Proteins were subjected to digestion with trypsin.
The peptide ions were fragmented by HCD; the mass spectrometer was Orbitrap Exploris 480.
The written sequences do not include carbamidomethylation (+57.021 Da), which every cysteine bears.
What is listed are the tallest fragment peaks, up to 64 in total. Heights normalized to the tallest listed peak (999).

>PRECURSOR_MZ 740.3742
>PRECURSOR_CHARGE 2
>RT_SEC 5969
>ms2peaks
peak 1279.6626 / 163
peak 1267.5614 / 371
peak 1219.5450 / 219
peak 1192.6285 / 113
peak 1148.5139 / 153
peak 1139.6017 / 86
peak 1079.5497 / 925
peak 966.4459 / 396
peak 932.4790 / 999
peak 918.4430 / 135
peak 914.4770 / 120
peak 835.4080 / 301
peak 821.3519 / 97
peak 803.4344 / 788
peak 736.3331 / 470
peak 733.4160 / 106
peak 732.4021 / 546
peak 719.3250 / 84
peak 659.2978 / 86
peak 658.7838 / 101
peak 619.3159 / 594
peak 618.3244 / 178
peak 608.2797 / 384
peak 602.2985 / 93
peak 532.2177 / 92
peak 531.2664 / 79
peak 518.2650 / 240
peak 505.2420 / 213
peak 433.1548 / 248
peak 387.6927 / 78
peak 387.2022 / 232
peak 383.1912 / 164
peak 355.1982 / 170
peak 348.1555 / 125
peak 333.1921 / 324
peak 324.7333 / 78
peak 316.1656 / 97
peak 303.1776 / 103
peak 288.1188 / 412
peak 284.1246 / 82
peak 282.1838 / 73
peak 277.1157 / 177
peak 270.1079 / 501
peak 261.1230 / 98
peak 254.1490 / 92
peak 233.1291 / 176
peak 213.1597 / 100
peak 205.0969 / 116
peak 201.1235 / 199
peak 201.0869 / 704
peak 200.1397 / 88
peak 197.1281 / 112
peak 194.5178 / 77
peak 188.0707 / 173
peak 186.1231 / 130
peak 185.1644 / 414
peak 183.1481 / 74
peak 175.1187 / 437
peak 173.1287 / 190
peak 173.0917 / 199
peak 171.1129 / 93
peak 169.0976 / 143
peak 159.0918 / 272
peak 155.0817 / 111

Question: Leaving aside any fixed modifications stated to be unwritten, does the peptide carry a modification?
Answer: No modification to report.

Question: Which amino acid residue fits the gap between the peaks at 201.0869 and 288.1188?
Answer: The step is 87.0319; serine (S) has residue mass 87.0320 and matches it.

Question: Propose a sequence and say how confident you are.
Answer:
  AESLFEAITSQGAR (99%)

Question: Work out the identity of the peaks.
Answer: a2 173.0917 | internal SL-CO 173.1287 | y1 175.1187 | b2 201.0869 | internal SL 201.1235 | b3-H2O 270.1079 | internal FE 277.1157 | b3 288.1188 | y3 303.1776 | internal FEA 348.1555 | b4-H2O 383.1912 | y5 518.2650 | y10-H2O²⁺ 531.2664 | y6 619.3159 | b6-H2O 659.2978 | y7 732.4021 | y8 803.4344 | y9-H2O 914.4770 | y9 932.4790 | y10 1079.5497 | y11 1192.6285 | y12 1279.6626

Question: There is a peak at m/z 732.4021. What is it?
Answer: Identity of m/z 732.4021: y7 - the last 7 residues (ITSQGAR), charge 1+.